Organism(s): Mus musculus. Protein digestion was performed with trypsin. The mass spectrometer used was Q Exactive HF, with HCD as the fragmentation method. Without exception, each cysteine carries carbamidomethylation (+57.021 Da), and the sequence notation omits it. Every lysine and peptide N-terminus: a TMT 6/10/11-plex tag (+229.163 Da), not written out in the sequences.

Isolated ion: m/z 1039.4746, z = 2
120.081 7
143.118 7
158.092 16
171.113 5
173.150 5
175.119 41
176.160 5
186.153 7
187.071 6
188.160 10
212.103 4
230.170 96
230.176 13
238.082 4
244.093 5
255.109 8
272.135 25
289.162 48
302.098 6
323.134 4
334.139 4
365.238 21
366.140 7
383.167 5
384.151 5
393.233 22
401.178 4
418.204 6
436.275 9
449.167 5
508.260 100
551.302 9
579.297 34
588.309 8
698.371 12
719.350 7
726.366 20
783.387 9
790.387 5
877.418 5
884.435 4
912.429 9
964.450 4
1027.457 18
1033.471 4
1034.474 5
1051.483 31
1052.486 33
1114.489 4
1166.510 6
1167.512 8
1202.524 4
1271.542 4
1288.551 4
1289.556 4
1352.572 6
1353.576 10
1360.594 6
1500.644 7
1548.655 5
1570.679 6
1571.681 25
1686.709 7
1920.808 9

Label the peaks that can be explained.
120.08 Imm-F, 143.12 int GI-CO, 158.09 y1-NH3, 171.11 int GI, 175.12 y1, 187.07 int DA, 230.17 intact tag, 244.09 int EN, 272.14 y2-NH3, 289.16 y2, 302.10 int GED, 334.14 int DAF, 365.24 a1, 393.23 b1, 401.18 y3-NH3, 418.20 y3, 449.17 int FGED, 508.26 b2, 551.30 a3, 579.30 b3, 588.31 y5, 698.37 a4, 719.35 y6, 726.37 b4, 783.39 b5, 790.39 y7, 877.42 y8, 884.44 a6, 912.43 b6, 964.45 y9, 1027.46 b7, 1033.47 y10-H2O, 1034.47 y10-H2O M+1, 1051.48 y10, 1052.49 y10 M+1, 1114.49 b8, 1166.51 y11, 1167.51 y11 M+1, 1288.55 b10, 1289.56 b10 M+1, 1352.57 y13, 1353.58 y13 M+1, 1570.68 y15

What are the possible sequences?
YDAFGEDSSSAMGIENR
Match confidence: high

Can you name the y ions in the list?
y1, y2, y3, y5, y6, y7, y8, y9, y10, y11, y13 and y15.

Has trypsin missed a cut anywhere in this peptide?
Zero.